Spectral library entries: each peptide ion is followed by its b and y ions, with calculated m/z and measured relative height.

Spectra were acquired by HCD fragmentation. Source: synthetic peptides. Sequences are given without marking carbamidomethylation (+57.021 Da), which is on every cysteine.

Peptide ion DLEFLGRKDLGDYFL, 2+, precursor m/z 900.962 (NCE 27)
132.102	2	y1
229.118	62	b2
279.170	39	y2
358.161	90	b3
442.234	12	y3
505.229	45	b4
537.783	5	b9^2
592.309	2	y10^2
594.325	5	b10^2
614.282	4	y5
618.313	15	b5
622.835	11	b11^2
648.851	6	y11^2
675.335	3	b6
680.349	100	b12^2
722.385	30	y12^2
727.366	8	y6
761.880	45	b13^2
786.906	24	y13^2
831.436	16	b7
835.415	59	b14^2
842.393	2	y7
843.448	35	y14^2
959.531	19	b8
970.488	6	y8
1074.558	32	b9
1126.589	3	y9
1183.611	33	y10
1187.642	19	b10
1244.663	9	b11
1296.695	17	y11
1359.690	36	b12
1443.763	12	y12
1522.754	14	b13
1572.806	5	y13
1669.822	1	b14

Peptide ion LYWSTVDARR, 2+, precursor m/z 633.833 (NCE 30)
175.119	44	y1
277.155	36	b2
402.257	68	y3
402.720	12	y7^2
463.234	16	b3
495.759	100	y8^2
517.284	8	y4
550.266	8	b4
577.291	48	y9^2
717.400	12	y6
804.432	24	y7
865.409	8	b7
990.512	24	y8
1092.547	24	b9

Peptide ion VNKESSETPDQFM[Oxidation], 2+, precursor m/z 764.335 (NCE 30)
166.053	71	y1
214.119	9	b2
313.122	85	y2
342.214	6	b3
441.180	10	y3
471.256	15	b4
544.249	3	b10^2
556.207	5	y4
558.288	12	b5
608.278	4	b11^2
645.320	9	b6
653.260	100	y5
681.812	3	b12^2
754.308	29	y6
774.363	16	b7
875.411	35	b8
970.382	3	y8
1057.414	2	y9
1087.490	12	b10
1215.549	18	b11
1314.552	4	y11
1362.617	7	b12

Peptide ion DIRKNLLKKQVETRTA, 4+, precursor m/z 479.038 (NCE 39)
191.103	6	y2
229.118	7	b2
257.161	6	b4^2
314.182	18	b5^2
338.685	2	y6^2
347.204	9	y3
370.577	6	b9^3
370.724	11	b6^2
385.219	8	b3
413.263	37	b10^3
427.266	5	b7^2
429.598	2	y11^3
446.286	10	b11^3
448.251	100	y4
466.762	16	y8^2
491.314	6	b8^2
513.314	22	b4
530.809	32	y9^2
555.361	8	b9^2
562.344	9	y14^3
577.294	97	y5
587.351	16	y10^2
619.391	9	b10^2
627.357	19	b5
643.893	7	y11^2
676.362	53	y6
700.915	2	y12^2
740.441	9	b6
804.421	38	y7
853.525	9	b7
932.516	18	y8
981.620	4	b8
1060.611	3	y9

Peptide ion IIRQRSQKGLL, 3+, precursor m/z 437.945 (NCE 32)
132.102	46	y1
227.175	4	b2
245.186	7	y2
334.222	5	b5^2
377.738	4	b6^2
383.277	2	b3
441.767	9	b7^2
465.280	1	y8^2
505.815	39	b8^2
511.335	1	b4
534.325	100	b9^2
543.331	16	y9^2
590.867	61	b10^2
599.873	61	y10^2
882.527	4	b7

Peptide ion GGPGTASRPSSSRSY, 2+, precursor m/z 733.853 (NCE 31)
182.081	7	y1
212.103	7	b3
269.113	18	y2
370.172	14	b5
441.209	7	b6
512.246	4	y4
513.752	4	y9^2
549.270	7	y10^2
599.278	4	y5
599.794	100	y11^2
643.316	46	b14^2
676.831	11	y13^2
684.342	61	b8
705.342	7	y14^2
783.363	96	y7
1042.491	4	b12
1097.533	4	y10

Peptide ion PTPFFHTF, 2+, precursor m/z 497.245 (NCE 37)
166.086	100	y1
199.108	61	b2
267.134	23	y2
276.134	35	y4^2
398.195	11	y6^2
404.193	64	y3
551.261	21	y4
698.330	19	y5
795.382	25	y6

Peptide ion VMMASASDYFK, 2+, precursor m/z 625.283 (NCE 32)
147.113	9	y1
231.116	94	b2
294.181	21	y2
362.157	14	b3
433.194	2	b4
457.245	24	y3
510.229	2	y9^2
572.271	10	y4
659.304	21	y5
730.341	21	y6
817.373	70	y7
888.410	78	y8
1019.450	100	y9
1150.491	13	y10

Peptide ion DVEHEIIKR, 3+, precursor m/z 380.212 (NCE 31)
175.119	60	y1
208.653	1	y3^2
215.103	13	b2
265.195	1	y4^2
303.214	40	y2
398.245	74	y6^2
416.298	53	y3
462.767	28	y7^2
481.204	4	b4
512.301	4	y8^2
529.382	58	y4
610.247	8	b5
658.425	100	y5
795.484	5	y6

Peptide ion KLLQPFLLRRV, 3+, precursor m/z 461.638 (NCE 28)
242.186	5	b2
355.270	1	b3
450.793	19	y7^2
514.822	18	y8^2
571.364	100	y9^2
627.906	96	y10^2
633.414	3	b10^2

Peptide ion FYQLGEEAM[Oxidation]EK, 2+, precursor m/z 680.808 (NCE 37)
147.113	29	y1
276.155	43	y2
311.139	100	b2
405.171	4	y7^2
423.191	71	y3
439.198	64	b3
494.228	75	y4
623.271	50	y5
752.313	14	y6
809.335	100	y7
922.419	46	y8
1050.477	7	y9

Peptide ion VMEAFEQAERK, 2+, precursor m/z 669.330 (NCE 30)
147.113	6	y1
231.116	55	b2
303.214	16	y2
360.159	35	b3
431.196	15	b4
432.257	9	y3
454.235	11	y7^2
489.754	25	y8^2
503.294	18	y4
554.275	54	y9^2
578.264	2	b5
596.277	2	b10^2
619.795	61	y10^2
631.352	35	y5
707.307	2	b6
760.395	52	y6
907.463	73	y7
978.500	77	y8
1107.543	100	y9
1191.546	3	b10
1238.583	13	y10

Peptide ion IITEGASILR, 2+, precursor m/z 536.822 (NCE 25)
175.119	1	y1
227.175	31	b2
288.203	1	y2
328.223	6	b3
401.287	1	y3
423.738	12	y8^2
457.266	2	b4
480.280	3	y9^2
488.319	4	y4
559.356	4	y5
616.378	21	y6
745.420	14	y7
846.468	100	y8
959.552	5	y9

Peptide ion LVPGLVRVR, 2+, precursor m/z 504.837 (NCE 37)
175.119	5	y1
213.160	3	b2
350.235	1	y6^2
398.761	100	y7^2
448.295	5	y8^2
529.357	1	y4
699.462	3	y6
796.515	16	y7